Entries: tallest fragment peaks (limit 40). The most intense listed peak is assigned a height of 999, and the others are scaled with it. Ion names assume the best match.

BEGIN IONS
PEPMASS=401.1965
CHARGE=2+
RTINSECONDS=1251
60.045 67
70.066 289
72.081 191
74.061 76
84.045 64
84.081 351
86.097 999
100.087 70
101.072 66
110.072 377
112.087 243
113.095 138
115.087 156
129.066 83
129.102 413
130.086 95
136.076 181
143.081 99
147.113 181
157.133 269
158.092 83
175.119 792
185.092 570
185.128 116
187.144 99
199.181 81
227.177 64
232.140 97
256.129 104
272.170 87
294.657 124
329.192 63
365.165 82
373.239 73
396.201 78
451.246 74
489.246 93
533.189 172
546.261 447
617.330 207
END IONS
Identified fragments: y1 +R = 175.119; y2 +G = 232.140; y5 +GAE = 489.246; y6 +G = 546.261; b2 +(+42.01)-AA = 185.092; b3 +A = 256.129; y1-NH3 = 158.092; imm. E-H2O = 84.045; imm. R-NH3 = 112.087
Hits:
1) (+42.01)-AAAGGAEGR, probability 99%
Mods: acetylation on the N-terminus; Calculated mass: 800.3777 Da; Precursor error: +1.0 ppm; Intensity explained: 31%; Backbone bonds with an ion: 5 of 8; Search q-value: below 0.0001; Source protein: E3 ubiquitin-protein ligase ZNF598 (ZNF598, Q86UK7); Location: 2-10; Taxon: Homo sapiens; Measured neutral mass: 800.378 Da

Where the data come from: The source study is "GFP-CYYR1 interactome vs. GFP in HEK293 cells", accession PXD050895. The sample comes from Homo sapiens. The proteins underwent trypsin digestion. Run on Q Exactive HF-X, fragmented with HCD.